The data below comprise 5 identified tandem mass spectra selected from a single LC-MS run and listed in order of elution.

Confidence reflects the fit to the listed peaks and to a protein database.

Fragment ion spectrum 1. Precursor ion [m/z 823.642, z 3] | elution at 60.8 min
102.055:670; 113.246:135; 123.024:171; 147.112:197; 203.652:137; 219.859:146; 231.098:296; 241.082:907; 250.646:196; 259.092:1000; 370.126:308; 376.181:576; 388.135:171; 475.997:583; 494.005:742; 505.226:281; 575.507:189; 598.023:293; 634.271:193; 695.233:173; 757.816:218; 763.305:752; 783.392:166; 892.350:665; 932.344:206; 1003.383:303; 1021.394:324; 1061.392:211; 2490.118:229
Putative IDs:
- TEGEEEQEEEEEEEEEEGGDK (99%)
Annotation: y7 (763.31), imm. E (102.06), y8 (892.35), y4 (376.18), y9 (1021.39), internal EEE-H2O (370.13), y9-H2O (1003.38), b2 (231.10), y5 (505.23), b9 (1061.39), b8 (932.34), y1 (147.11), y6 (634.27), internal EEE (388.14)

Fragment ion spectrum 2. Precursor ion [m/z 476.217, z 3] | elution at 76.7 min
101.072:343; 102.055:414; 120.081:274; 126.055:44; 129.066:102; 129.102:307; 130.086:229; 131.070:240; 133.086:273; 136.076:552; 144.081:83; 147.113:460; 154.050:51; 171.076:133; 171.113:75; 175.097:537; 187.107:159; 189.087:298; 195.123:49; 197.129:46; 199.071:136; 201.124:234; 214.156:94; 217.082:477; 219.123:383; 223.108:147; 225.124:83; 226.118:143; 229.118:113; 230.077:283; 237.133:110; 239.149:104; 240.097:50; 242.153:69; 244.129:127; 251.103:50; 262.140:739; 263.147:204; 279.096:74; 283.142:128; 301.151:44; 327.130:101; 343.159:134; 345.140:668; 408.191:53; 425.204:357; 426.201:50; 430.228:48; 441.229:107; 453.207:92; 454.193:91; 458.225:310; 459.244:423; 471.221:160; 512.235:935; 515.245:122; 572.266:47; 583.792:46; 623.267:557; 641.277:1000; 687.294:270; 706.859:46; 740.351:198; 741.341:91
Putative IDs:
- SEQLGGDVESYDK (99%)
Annotation: y5 (641.28), y4 (512.24), y2 (262.14), b3 (345.14), y5-H2O (623.27), imm. Y (136.08), b2 (217.08), y1 (147.11), imm. E (102.06), y3 (425.20), imm. Q (101.07), b4 (458.23), y1-H2O (129.10), a2 (189.09), internal GGD (230.08), b7 (687.29), internal VE-CO (201.12), y1-NH3 (130.09), y6 (740.35), internal SY-CO (223.11), b2-H2O (199.07), internal LGGD (343.16), y2-H2O (244.13), b5 (515.25), internal VE (229.12), b3-H2O (327.13), internal LG (171.11), internal YD (279.10), internal SY (251.10), a4 (430.23), b6 (572.27)

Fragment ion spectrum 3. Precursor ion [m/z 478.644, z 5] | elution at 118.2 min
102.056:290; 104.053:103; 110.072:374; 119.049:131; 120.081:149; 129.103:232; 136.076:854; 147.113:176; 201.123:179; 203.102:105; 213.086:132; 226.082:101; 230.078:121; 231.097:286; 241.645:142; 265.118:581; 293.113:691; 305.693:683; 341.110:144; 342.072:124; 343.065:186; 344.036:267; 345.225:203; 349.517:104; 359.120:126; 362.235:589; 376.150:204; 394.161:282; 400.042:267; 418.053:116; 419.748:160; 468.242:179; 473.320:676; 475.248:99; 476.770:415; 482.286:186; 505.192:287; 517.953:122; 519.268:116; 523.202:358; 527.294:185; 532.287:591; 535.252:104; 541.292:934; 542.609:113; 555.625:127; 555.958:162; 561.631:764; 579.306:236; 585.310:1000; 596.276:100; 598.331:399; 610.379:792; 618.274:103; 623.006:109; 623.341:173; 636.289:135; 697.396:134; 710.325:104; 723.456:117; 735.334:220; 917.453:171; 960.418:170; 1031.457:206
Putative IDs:
- YETELAMRQSVENDIHGLRK (99%)
Annotation: y15+++ (585.31), y9++ (541.29), imm. Y (136.08), y5 (610.38), y14+++ (561.63), b2 (293.11), y5++ (305.69), y4 (473.32), y9-H2O++ (532.29), y6++ (362.24), a2 (265.12), y8++ (476.77), imm. H (110.07), b4 (523.20), imm. E (102.06), b4-H2O (505.19), internal ET (231.10), b3 (394.16), y1-H2O (129.10), b3-H2O (376.15), y1 (147.11), y16+++ 13C (623.34), y7++ (419.75), internal END-H2O (341.11), b5 (636.29), internal ET-H2O (213.09), internal END (359.12), y13+++ (517.95), internal ND (230.08), y6 (723.46), y16+++ (623.01), internal ET-CO (203.10), b5-H2O (618.27), imm. M (104.05), b10-H2O++ (596.28)

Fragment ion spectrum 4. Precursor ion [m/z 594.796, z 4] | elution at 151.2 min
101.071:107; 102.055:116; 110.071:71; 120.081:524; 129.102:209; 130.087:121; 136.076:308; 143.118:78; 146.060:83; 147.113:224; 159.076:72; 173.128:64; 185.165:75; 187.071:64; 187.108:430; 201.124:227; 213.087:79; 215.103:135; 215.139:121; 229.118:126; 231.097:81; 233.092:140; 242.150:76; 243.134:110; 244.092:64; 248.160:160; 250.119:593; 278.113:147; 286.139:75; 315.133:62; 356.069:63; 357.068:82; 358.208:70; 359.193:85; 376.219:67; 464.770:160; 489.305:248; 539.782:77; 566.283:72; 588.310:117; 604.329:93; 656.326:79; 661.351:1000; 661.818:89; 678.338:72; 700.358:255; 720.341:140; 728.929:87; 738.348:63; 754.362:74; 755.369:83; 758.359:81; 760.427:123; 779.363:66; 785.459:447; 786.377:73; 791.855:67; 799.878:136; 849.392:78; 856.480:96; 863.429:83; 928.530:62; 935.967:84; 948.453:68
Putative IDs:
- NYVEELNRHLSC(+57.02)TVGDLQTK (99%)
Annotation: y6 (661.35), a2 (250.12), imm. Y (136.08), y18+++ (700.36), y4 (489.31), internal LS (201.12), y1 (147.11), y1-H2O (129.10), y2 (248.16), b2 (278.11), b13-H2O++ (799.88), internal VE (229.12), internal EL-CO (215.14), y1-NH3 (130.09), imm. E (102.06), internal EL (243.13), imm. Q (101.07), y5 (604.33), y3-NH3 (359.19), y16++ (935.97), b12++ (758.36), internal LQ (242.15), internal GDL (286.14), y19++++ (566.28), b11++ (678.34), imm. H (110.07), y3-H2O (358.21), y3 (376.22), internal LS-CO (173.13)

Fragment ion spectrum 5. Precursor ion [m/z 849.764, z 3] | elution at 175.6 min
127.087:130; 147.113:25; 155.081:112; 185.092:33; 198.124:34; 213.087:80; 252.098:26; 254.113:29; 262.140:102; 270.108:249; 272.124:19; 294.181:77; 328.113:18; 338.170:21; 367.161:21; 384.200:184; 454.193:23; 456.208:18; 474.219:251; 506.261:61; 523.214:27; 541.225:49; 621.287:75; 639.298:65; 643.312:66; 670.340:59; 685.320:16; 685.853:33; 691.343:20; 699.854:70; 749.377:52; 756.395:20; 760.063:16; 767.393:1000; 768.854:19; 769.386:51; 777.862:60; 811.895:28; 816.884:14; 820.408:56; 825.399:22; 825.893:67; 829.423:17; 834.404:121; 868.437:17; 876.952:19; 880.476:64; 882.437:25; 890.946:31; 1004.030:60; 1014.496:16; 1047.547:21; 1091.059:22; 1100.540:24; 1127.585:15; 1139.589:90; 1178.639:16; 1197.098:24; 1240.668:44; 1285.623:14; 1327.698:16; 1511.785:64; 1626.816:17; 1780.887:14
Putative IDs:
- GPDPSSPAFRIEDANLIPPVPDDK (99%)
Annotation: y7 (767.39), y4 (474.22), b3 (270.11), y7++ (384.20), a2 (127.09), b16++ (834.40), b2 (155.08), y2 (262.14), y21++ (1139.59), internal PD (213.09), internal PPV (294.18), internal PPVPDD (621.29), b16-NH3++ (825.89), y8 (880.48), internal PPVPD (506.26), y18++ (1004.03), b15++ (777.86), y6 (670.34), y7-H2O (749.38), b6 (541.23), internal PS (185.09), b17++ (890.95), internal PSS-H2O (254.11), b6-H2O (523.21), b3-H2O (252.10), b17-NH3++ (882.44), y1 (147.11), y22++ (1197.10), b5 (454.19), b16-H2O++ (825.40), y20++ (1091.06), b4 (367.16), y19++ (1047.55), b15-H2O++ (768.85), internal PSS (272.12), y4-H2O (456.21), internal PDD (328.11), b13++ (685.32), y21+++ (760.06), y11 (1178.64), b17 (1780.89)

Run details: The sample comes from Homo sapiens. Experimental condition: material: colorectal tissue, microdissected cells (FFPE); clinical group: cancer. Digestion: trypsin. MS/MS fragmentation: HCD.